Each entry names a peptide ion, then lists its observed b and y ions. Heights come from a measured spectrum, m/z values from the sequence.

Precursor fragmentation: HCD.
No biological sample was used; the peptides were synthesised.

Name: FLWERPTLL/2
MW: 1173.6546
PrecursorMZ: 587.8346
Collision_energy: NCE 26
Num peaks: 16
132.10 50 y1
245.19 40 y2
261.16 260 b2
443.29 40 y4
447.24 30 b3
457.76 120 y7(2+)
465.75 30 b7(2+)
514.30 40 y8(2+)
522.29 60 b8(2+)
599.39 90 y5
728.43 210 y6
732.38 50 b5
914.51 999 y7
930.48 90 b7
1027.59 60 y8
1043.57 80 b8

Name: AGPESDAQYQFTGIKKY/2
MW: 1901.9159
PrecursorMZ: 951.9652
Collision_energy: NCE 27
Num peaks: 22
226.12 140 b3
310.18 509 y2
355.16 150 b4
438.27 380 y3
557.22 150 b6
608.38 190 y5
628.26 160 b7
709.42 240 y6
756.32 110 b8
774.89 80 y13(2+)
856.49 190 y7
861.43 120 b16(2+)
887.94 999 y15(2+)
916.45 410 y16(2+)
919.38 70 b9
984.55 120 y8
1147.61 360 y9
1275.67 230 y10
1346.71 350 y11
1461.74 180 y12
1465.66 90 b14
1548.77 250 y13

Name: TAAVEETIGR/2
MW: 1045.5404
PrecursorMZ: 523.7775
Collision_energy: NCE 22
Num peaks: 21
173.09 509 b2
175.12 40 y1
232.14 90 y2
244.13 539 b3
343.20 250 b4
345.22 50 y3
352.68 20 y6(2+)
402.22 40 y7(2+)
437.74 190 y8(2+)
446.27 120 y4
472.24 70 b5
473.25 60 y9(2+)
575.31 290 y5
601.28 30 b6
702.33 30 b7
704.36 999 y6
803.43 500 y7
815.41 10 b8
872.44 10 b9
874.46 829 y8
945.50 30 y9

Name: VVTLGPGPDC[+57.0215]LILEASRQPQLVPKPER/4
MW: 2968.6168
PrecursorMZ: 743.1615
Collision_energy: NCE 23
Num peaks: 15
175.12 67 y1
199.14 200 b2
300.19 233 b3
413.28 33 b4
470.30 133 b5
753.43 33 y13(2+)
782.76 100 y20(3+)
801.77 67 y21(3+)
817.95 33 y14(2+)
834.12 999 y22(3+)
853.12 899 y23(3+)
874.49 67 y15(2+)
890.82 133 y24(3+)
924.50 200 y25(3+)
1067.59 33 y18(2+)

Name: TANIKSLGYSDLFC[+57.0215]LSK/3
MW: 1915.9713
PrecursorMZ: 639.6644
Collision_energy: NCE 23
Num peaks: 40
147.11 73 y1
173.09 395 b2
234.14 166 y2
287.14 104 b3
327.67 42 y5(2+)
347.23 73 y3
384.21 114 y6(2+)
393.23 21 b8(2+)
400.22 114 b4
441.72 52 y7(2+)
474.76 114 b9(2+)
485.24 198 y8(2+)
507.26 291 y4
518.28 104 b10(2+)
528.31 21 b5
566.77 156 y9(2+)
575.79 416 b11(2+)
595.28 21 y10(2+)
615.35 31 b6
632.33 146 b12(2+)
654.33 999 y5
705.87 42 b13(2+)
728.43 73 b7
759.39 198 y13(2+)
767.41 354 y6
785.45 270 b8
815.93 125 y14(2+)
842.42 21 b15(2+)
872.95 989 y15(2+)
882.44 416 y7
885.94 31 b16(2+)
908.47 83 y16(2+)
948.51 219 b9
969.47 416 y8
1035.55 42 b10
1132.53 42 y9
1150.57 219 b11
1189.56 52 y10
1263.66 31 b12
1389.67 21 y12